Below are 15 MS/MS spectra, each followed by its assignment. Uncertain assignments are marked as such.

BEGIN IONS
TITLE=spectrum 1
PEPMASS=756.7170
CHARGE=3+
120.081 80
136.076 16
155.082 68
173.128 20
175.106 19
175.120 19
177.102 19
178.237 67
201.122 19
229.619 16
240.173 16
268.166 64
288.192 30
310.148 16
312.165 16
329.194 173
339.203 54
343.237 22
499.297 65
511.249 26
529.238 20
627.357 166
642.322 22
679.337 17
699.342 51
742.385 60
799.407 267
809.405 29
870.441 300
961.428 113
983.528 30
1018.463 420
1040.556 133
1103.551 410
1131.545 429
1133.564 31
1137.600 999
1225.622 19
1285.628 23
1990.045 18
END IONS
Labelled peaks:
175.120  y1
329.194  y3
499.297  y5
627.357  y6
742.385  y7
799.407  y8
870.441  y9
983.528  y10
1040.556  y11
1137.600  y12
529.238  b5
642.322  b6
699.342  b7
961.428  b9
1018.463  b10
1131.545  b11
1285.628  b13
312.165  y3-NH3
1103.551  a11
155.082  internal PG
268.166  internal GLP
339.203  internal PGLA
511.249  internal PGLAGD
120.081  immonium F
Top hit: GERGELGFDGLPGLAGDQGLPGR [0.99]
Calculated mass: 2267.1295 Da
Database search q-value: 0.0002
Source protein: Collagen alpha-1(IV) chain (LOC113501211, A0A7E5WD26)
Position in protein: 755-777

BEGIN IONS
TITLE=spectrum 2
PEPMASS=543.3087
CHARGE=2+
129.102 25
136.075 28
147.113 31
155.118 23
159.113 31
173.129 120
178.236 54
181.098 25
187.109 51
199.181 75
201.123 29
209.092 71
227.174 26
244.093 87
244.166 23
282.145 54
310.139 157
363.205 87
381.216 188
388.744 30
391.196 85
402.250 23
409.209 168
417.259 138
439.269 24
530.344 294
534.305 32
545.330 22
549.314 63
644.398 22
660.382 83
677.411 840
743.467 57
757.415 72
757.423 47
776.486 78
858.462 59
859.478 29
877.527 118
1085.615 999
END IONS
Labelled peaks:
147.113  y1
417.259  y3
530.344  y4
677.411  y5
776.486  y6
388.744  y6 2+
877.527  y7
439.269  y7 2+
209.092  b2
310.139  b3
409.209  b4
129.102  y1-H2O
660.382  y5-NH3
391.196  b4-H2O
181.098  a2
282.145  a3
381.216  a4
534.305  p-H2O 2+
1085.615  p
173.129  internal TV-CO
201.123  internal TV
Top hit: (pyro)-QPTVFLNRK [0.99]
Calculated mass: 1084.6029 Da
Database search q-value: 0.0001

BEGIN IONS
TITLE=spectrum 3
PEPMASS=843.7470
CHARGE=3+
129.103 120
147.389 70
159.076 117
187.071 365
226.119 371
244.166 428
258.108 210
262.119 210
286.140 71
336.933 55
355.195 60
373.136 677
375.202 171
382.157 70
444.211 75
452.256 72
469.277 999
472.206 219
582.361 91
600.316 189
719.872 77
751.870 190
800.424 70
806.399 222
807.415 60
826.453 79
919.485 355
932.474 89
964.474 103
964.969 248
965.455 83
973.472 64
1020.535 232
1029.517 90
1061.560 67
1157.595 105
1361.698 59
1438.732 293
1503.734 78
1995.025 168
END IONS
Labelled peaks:
806.399  y7
919.485  y8
1020.535  y9
1157.595  y10
751.870  y13 2+
1029.517  y18 2+
187.071  b2
258.108  b3
373.136  b4
472.206  b5
600.316  y5-H2O
1438.732  y13-CH4SO
719.872  y13-CH4SO 2+
964.474  y17-NH3 2+
159.076  a2
444.211  a5
286.140  internal ADV
Top hit: DAADVIQEGKPTM(ox)HTITSNELSR [0.90]
Calculated mass: 2528.2177 Da
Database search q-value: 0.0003
Source protein: Septin-interacting protein 1 isoform X1 (LOC113499150, A0A7E5W442)
Position in protein: 231-253

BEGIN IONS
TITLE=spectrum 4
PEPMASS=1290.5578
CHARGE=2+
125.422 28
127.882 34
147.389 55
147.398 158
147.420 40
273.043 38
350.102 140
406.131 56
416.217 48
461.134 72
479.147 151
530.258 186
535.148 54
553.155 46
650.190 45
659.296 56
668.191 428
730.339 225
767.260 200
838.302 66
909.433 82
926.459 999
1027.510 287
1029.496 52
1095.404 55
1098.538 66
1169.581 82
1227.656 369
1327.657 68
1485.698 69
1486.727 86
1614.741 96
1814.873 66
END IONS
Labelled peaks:
416.217  y4
530.258  y5
659.296  y6
730.339  y7
926.459  y9
1027.510  y10
1098.538  y11
1169.581  y12
1327.657  y14
1485.698  y16
1614.741  y17
406.131  b3
553.155  b4
668.191  b5
767.260  b6
838.302  b7
1095.404  b9
909.433  y9-NH3
535.148  b4-H2O
650.190  b5-H2O
350.102  internal SM(ox)D
479.147  internal ESM(ox)D
Top hit: (ac)-M(ox)ESM(ox)DVAQEGTSAAATPVAENGPDK [0.99]
Calculated mass: 2579.1003 Da
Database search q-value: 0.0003
Source protein: type I protein arginine methyltransferase (LOC113492473, A0A7E5VBR4)
Position in protein: 1-25

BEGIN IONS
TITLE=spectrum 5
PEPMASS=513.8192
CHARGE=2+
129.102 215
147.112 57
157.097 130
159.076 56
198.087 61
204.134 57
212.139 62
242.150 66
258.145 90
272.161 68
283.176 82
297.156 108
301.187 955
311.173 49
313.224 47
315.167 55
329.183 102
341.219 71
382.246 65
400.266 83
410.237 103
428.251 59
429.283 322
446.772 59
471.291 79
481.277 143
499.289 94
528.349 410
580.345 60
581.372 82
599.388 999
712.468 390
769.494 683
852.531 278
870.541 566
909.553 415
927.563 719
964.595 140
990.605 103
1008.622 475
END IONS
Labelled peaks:
147.112  y1
204.134  y2
301.187  y3
429.283  y4
528.349  y5
599.388  y6
712.468  y7
769.494  y8
870.541  y9
927.563  y10
157.097  b2
258.145  b3
315.167  b4
428.251  b5
499.289  b6
283.176  y3-H2O
852.531  y9-H2O
909.553  y10-H2O
297.156  b4-H2O
410.237  b5-H2O
481.277  b6-H2O
580.345  b7-H2O
129.102  a2
471.291  a6
159.076  internal GT
242.150  internal GLA
272.161  internal TGL
329.183  internal GTGL
341.219  internal GLAV
382.246  internal VKPG
Top hit: VGTGLAVKPGK [0.99]
Calculated mass: 1025.6233 Da
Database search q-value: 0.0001

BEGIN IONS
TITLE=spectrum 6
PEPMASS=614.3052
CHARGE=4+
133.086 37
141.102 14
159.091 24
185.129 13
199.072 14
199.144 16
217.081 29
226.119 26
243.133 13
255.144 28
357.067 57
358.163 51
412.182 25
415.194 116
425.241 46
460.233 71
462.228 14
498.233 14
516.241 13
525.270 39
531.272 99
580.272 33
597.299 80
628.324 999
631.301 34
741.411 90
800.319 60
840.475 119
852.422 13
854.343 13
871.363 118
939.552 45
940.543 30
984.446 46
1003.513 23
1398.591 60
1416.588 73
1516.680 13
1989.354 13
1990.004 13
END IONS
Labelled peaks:
460.233  y4
531.272  y5
628.324  y6
741.411  y7
840.475  y8
939.552  y9
412.182  b4
525.270  b5
800.319  b7
871.363  b8
984.446  b9
1416.588  b13
255.144  y2-NH3
854.343  b8-NH3
1398.591  b13-H2O
185.129  internal AL
199.072  internal TD-H2O
199.144  internal VV
217.081  internal TD
226.119  internal PAG
Top hit: GPEQLC(cam)DALTDSEVVVIPAGMPR [0.99]
Calculated mass: 2453.1930 Da
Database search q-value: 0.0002
Source protein: Malate dehydrogenase (LOC113495992, A0A7E5VRR1)
Position in protein: 87-109

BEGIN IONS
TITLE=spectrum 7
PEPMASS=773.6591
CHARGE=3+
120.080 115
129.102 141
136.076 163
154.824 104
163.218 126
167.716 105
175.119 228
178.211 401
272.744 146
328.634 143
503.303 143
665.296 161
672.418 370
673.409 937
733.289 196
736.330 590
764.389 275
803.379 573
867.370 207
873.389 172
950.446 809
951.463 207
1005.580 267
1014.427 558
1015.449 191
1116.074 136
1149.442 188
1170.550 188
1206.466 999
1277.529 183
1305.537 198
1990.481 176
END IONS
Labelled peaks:
175.119  y1
665.296  y5
736.330  y6
867.370  y7
1014.427  y8
1170.550  y10
733.289  b6
1149.442  b10
1206.466  b11
1305.537  b12
950.446  y8-CH4SO
1277.529  a12
120.080  immonium F
Top hit: REC(cam)TGEQC(cam)GAGVFMAVM(ox)EDR [0.90]
Calculated mass: 2317.9548 Da
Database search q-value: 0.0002

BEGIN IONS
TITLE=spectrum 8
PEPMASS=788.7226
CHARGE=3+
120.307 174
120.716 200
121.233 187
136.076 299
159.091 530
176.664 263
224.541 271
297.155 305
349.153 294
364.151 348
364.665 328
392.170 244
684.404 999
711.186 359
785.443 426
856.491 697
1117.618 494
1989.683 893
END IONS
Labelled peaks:
684.404  y6
785.443  y7
856.491  y8
364.151  b3
297.155  internal PAQ
136.076  immonium Y
159.091  immonium W
Top hit: YAEVMGIQVDESWATPAQQLK [0.60]

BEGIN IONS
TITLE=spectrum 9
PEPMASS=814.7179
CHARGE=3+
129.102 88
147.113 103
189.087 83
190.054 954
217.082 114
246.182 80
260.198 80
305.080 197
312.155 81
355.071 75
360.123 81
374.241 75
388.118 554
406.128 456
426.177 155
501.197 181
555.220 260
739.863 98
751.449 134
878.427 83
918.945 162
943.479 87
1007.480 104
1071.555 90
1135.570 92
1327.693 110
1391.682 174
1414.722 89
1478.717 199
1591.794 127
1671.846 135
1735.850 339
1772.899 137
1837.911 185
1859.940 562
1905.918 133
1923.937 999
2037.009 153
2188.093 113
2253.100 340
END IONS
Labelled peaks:
147.113  y1
246.182  y2
374.241  y3
878.427  y7
1007.480  y8
1135.570  y9
1391.682  y12
1478.717  y13
739.863  y13 2+
1591.794  y14
1735.850  y16
918.945  y17 2+
1923.937  y18
2037.009  y19
2253.100  y21
190.054  b1
305.080  b2
406.128  b3
129.102  y1-H2O
943.479  y8-CH4SO
1327.693  y12-CH4SO
1414.722  y13-CH4SO
1671.846  y16-CH4SO
1772.899  y17-CH4SO
1859.940  y18-CH4SO
1905.918  y18-H2O
388.118  b3-H2O
501.197  b4-H2O
189.087  internal ST
217.082  internal DT
Top hit: (ac)-M(ox)DTLSTGSLSGAQKEELM(ox)DQVK [0.99]
Calculated mass: 2441.1302 Da
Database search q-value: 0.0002

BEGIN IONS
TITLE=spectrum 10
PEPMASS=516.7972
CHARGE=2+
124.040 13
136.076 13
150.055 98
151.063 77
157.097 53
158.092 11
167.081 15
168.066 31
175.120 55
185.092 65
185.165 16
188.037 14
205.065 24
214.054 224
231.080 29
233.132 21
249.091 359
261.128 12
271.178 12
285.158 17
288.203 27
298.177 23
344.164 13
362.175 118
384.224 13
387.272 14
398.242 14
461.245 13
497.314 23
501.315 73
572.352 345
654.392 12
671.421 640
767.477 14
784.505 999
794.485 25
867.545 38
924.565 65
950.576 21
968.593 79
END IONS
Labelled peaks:
175.120  y1
288.203  y2
387.272  y3
501.315  y4
572.352  y5
671.421  y6
784.505  y7
249.091  b2
362.175  b3
461.245  b4
158.092  y1-NH3
271.178  y2-NH3
654.392  y6-NH3
767.477  y7-NH3
867.545  y8-CH4SO
185.092  b2-CH4SO
231.080  b2-H2O
298.177  b3-CH4SO
344.164  b3-H2O
233.132  internal M(ox)I-CO
261.128  internal M(ox)I
285.158  internal VAN
384.224  internal VANV
398.242  internal IVAN
Top hit: TM(ox)IVANVLR [0.99]
Calculated mass: 1031.5798 Da
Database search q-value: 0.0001

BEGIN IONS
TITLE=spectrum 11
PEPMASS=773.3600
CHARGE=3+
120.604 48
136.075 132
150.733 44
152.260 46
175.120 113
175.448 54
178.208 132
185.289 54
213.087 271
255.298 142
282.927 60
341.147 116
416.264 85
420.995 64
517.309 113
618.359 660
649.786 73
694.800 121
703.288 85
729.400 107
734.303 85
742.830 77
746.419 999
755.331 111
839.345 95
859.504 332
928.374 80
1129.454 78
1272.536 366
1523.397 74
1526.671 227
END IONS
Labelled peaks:
175.120  y1
416.264  y3
517.309  y4
618.359  y5
746.419  y6
859.504  y7
341.147  b4
213.087  internal PD
136.075  immonium Y
Top hit: AGPDSPDQAYDNNNLQTTQIR [0.90]
Calculated mass: 2317.0571 Da
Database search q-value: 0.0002

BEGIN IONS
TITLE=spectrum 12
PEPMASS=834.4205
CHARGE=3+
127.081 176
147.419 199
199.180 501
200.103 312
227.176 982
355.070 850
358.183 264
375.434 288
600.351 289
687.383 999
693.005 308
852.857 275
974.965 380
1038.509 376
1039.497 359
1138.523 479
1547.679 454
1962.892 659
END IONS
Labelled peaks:
600.351  y5
687.383  y6
1547.679  y14
1962.892  y18
1038.509  y19 2+
227.176  b2
199.180  a2
200.103  internal AQ
Top hit: ILAQLETGKGDDETSQQSEAPRK [0.90]
Calculated mass: 2500.2405 Da
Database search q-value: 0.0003
Source protein: U5 small nuclear ribonucleoprotein 200 kDa helicase (LOC113505650, A0A7E5WTU0)
Position in protein: 369-391

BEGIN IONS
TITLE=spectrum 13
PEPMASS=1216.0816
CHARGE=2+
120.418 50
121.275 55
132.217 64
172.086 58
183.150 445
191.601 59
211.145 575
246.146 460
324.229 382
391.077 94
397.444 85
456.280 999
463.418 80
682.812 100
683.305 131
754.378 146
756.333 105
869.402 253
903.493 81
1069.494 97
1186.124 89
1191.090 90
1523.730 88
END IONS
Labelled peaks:
246.146  y2
456.280  y4
1069.494  b10
324.229  internal PII
Top hit: AEPPPSEFVDEAETTEFVPIIN [0.60]

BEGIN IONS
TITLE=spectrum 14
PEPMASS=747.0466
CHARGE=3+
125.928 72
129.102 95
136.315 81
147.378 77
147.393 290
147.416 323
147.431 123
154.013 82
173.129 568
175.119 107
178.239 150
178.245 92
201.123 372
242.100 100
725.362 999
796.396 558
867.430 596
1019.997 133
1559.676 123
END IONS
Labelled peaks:
175.119  y1
725.362  y7
796.396  y8
867.430  y9
1019.997  y19 2+
201.123  b2
173.129  a2
Top hit: TVITDKPEPYEVAAGSSATFR [0.90]
Calculated mass: 2238.1168 Da
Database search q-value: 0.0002
Source protein: Hemolin (LOC113502124, A0A7E5WF33)
Position in protein: 515-535

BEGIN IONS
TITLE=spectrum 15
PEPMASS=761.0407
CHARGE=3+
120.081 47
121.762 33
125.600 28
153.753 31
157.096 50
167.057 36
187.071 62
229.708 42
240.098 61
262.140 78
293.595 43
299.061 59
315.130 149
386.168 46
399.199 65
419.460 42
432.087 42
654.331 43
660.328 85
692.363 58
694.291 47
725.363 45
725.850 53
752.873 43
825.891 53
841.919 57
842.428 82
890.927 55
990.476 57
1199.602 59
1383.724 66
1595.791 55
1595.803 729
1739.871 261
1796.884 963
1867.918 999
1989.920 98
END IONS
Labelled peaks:
262.140  y2
399.199  y3
1199.602  y10
1383.724  y12
692.363  y12 2+
1595.803  y14
841.919  y15 2+
1739.871  y16
1796.884  y17
1867.918  y18
157.096  b2
187.071  internal GE
315.130  internal GEQ
386.168  internal GEQA
842.428  y15 2+ 13C
Top hit: VGEQAGGSPDALDSVRTELHDK [0.85]; VGEQAGGSPDSLESVRAELHDK [0.05]
The evidence is split between these peptides.
Calculated mass: 2280.0982 Da
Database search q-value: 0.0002
Source protein: Ubiquitin thioesterase (LOC113497178, A0A7E5VVT6)
Position in protein: 144-165

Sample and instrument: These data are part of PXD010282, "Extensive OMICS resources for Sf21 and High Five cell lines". The study's record names Spodoptera frugiperda and Trichoplusia ni. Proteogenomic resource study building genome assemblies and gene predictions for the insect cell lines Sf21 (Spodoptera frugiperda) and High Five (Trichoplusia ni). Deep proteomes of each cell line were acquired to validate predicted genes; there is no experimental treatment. enzyme=trypsin. Fragment m/z values are singly charged equivalents where a charge could be assigned, and as recorded otherwise.